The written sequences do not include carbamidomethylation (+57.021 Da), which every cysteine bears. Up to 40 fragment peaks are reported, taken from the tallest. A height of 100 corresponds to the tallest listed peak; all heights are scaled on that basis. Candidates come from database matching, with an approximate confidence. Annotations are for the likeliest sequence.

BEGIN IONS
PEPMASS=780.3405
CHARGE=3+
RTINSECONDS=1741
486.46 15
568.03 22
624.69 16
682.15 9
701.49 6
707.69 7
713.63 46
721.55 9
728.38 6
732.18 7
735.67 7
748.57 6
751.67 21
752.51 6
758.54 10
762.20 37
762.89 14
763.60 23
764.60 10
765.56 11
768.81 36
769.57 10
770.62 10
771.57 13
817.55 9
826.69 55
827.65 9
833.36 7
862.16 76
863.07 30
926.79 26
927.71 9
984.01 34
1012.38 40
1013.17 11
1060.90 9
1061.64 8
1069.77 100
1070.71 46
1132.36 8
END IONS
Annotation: 486.46 (y9++) | 568.03 (y10++) | 624.69 (y11++) | 682.15 (y12++) | 701.49 (y6+) | 713.63 (b13++ or y19+++) | 751.67 (y20+++) | 758.54 (y7+) | 762.20 (y13++) | 817.55 (y14-H2O++ or b8+) | 826.69 (y14++) | 862.16 (y15++) | 926.79 (y16++) | 984.01 (y17++) | 1012.38 (y18++) | 1069.77 (y19++)
Ranked matches:
* SNNGN(+0.98)EAECDIYGRGPPGQFR [0.35]
* SNNGNEAECDIYGRGPPGQ(+0.98)FR [0.10]
* SNN(+0.98)GNEAECDIYGRGPPGQFR [0.05]
The site of the modification is ambiguous.

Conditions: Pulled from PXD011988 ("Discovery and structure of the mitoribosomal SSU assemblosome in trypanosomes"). Species of origin: Trypanosoma brucei brucei TREU927. Experimental condition: strain: TREU927; material: affinity-purified mitoribosomal small subunit assembly intermediate. Proteolysis: trypsin. Instrument: LTQ Orbitrap Elite. Fragment masses are of low resolution, good to about 0.5 m/z.